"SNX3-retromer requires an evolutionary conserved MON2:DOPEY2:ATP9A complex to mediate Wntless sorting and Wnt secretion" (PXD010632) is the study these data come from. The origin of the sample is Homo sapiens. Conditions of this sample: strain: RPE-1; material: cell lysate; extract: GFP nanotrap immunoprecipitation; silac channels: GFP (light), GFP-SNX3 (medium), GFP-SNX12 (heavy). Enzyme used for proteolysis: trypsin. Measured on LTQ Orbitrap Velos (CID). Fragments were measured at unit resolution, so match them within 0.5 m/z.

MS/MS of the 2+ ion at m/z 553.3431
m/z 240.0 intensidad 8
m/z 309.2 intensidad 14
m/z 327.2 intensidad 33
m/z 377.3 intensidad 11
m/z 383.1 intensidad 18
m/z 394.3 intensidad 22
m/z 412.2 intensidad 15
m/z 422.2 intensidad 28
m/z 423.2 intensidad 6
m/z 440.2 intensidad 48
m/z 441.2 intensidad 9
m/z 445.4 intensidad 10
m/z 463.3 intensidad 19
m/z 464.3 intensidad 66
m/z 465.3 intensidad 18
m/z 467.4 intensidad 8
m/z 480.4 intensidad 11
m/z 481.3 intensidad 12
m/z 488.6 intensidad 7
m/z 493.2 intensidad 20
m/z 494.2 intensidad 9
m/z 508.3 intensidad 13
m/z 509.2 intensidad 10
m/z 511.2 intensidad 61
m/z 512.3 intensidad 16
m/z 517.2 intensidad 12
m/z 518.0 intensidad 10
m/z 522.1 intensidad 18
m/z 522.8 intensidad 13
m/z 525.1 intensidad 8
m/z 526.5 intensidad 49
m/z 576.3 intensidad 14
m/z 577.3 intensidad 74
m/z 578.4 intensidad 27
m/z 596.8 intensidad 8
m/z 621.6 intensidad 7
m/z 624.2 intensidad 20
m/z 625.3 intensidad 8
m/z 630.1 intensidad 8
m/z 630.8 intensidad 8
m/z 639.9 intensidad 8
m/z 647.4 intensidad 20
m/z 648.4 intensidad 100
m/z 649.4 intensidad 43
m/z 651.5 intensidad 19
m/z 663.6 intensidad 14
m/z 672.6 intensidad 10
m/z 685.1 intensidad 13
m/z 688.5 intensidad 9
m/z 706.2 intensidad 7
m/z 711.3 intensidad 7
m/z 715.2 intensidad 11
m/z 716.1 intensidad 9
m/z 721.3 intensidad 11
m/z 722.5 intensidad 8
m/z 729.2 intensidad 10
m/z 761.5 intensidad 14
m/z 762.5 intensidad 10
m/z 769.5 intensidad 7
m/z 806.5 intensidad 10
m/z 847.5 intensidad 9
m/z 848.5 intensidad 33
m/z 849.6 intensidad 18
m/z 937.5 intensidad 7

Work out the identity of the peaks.
- y(3) +ILK[+4.0251], 377.3
- y(4) +S, 464.3
- y(5) +L, 577.3
- y(6) +A, 648.4
- y(7) +L, 761.5
- y(8) +S, 848.5
- b(7), 729.2
- b(2)-H2O, 240.0
- b(3)-H2O, 327.2
- b(4)-H2O, 440.2
- b(5)-H2O, 511.2
- b(6)-H2O, 624.2
- b(7)-H2O, 711.3
- b(9)-H2O, 937.5
- y(4) M+1, 465.3
- b(5)-H2O M+1, 512.3
- y(5) M+1, 578.4
- y(6) M+1, 649.4
- y(8) M+1, 849.6

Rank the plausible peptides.
EQSLALSILK[+4.0251] - very strong, 99%

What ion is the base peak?
m/z 648.4 corresponds to y(6), i.e. the last 6 residues (ALSILK), charge 1+.